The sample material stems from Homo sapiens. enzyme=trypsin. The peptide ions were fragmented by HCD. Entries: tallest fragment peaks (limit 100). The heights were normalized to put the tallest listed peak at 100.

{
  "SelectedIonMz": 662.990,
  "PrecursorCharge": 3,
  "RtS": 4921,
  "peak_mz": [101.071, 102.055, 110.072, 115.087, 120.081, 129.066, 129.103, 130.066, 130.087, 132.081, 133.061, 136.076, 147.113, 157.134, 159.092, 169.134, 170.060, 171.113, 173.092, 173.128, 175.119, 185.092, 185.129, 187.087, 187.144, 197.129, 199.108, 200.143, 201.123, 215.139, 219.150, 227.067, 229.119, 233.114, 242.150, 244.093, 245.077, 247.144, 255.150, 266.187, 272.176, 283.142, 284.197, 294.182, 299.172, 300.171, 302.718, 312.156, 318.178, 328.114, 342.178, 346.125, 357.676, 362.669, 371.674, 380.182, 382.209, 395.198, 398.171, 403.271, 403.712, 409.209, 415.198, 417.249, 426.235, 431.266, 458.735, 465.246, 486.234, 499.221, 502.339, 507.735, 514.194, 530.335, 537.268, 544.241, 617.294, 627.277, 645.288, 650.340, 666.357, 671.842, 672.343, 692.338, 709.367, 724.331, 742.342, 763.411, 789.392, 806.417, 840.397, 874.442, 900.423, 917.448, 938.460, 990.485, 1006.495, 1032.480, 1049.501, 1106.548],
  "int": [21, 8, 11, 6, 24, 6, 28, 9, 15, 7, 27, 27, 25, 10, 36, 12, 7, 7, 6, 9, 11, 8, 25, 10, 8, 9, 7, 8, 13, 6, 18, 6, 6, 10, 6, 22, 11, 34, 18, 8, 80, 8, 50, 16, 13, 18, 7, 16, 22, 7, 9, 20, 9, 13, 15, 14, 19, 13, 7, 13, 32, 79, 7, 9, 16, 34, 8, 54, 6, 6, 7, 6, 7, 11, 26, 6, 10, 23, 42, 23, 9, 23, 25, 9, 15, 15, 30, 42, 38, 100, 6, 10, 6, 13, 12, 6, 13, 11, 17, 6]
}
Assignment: WIDETPPVDQPSR[Deamidated]FGNK, probability 0.95
Modified residues: citrullination on R13; Molecular formula: C89H131N23O29; Calculated monoisotopic mass: 1985.9483 Da; Matched intensity: 55%; Source protein: Serine/threonine-protein phosphatase 2A activator (PTPA, Q15257); Location: 122-138; Species: Homo sapiens; Measured neutral mass: 1985.948 Da; Order not fixed by the main ion series: W1-I2, P7-V8, D9-Q10, S12-R13, G15-N16
Assignments:
101.071 immonium Q
102.055 immonium E
120.081 immonium F
129.103 y1-H2O+
130.087 y1-NH3+
147.113 y1+
159.092 immonium W
272.176 a2+
294.182 int PPV
300.171 b2+
312.156 int PVD
318.178 y3+
328.114 int DET-H2O
342.178 int PSR[Deamidated]
346.125 int DET
395.198 y7-NH3++
403.712 y7++
409.209 int PPVD
415.198 b3+
458.735 y8-H2O++
465.246 y4+
537.268 int PPVDQ
544.241 b4+
617.294 a5+
627.277 b5-H2O+
645.288 b5+
671.842 y12++
672.343 y12++ isotope
692.338 y6-NH3+
709.367 y6+
724.331 b6-H2O+
742.342 b6+
789.392 y7-NH3+
806.417 y7+
917.448 y8-NH3+
938.460 b8+
1032.480 y9-NH3+
1049.501 y9+